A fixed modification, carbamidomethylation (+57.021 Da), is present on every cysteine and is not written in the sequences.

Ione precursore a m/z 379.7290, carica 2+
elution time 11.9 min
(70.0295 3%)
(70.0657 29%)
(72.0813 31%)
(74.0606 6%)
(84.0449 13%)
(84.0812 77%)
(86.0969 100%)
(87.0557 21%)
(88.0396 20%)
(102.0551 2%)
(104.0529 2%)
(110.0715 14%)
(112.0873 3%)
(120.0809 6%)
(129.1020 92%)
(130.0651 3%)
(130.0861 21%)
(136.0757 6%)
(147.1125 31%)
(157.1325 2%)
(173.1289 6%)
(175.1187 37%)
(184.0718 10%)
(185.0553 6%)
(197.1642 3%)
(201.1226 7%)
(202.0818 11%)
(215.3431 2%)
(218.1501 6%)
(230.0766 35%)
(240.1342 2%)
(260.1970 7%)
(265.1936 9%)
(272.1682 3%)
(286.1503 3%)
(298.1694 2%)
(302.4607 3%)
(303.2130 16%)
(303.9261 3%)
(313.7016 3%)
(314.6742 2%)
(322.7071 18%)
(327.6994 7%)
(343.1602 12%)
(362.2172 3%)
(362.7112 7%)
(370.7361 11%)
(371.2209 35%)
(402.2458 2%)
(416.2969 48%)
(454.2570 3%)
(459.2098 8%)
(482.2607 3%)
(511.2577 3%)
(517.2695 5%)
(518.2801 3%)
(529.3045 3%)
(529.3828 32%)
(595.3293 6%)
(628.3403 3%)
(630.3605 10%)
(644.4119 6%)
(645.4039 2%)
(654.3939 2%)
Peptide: GDGLLKR, 50%; else GGDLLKR, 30%
The peaks leave doubt about the order of one residue pair.
Peak annotations under the best match:
imm. K-NH3: 84.0812
imm. L/I: 86.0969
imm. D: 88.0396
imm. R-NH3: 112.0873
y1: 175.1187
a3: 202.0818
b3: 230.0766
y4(2+): 265.1936
y2: 303.2130
b4: 343.1602
y3: 416.2969
y4: 529.3828

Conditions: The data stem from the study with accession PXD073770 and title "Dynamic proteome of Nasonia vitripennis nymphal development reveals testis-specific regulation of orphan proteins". Sample: Nasonia vitripennis. Enzymatic digestion was performed using trypsin. The mass spectrometer was Q Exactive HF.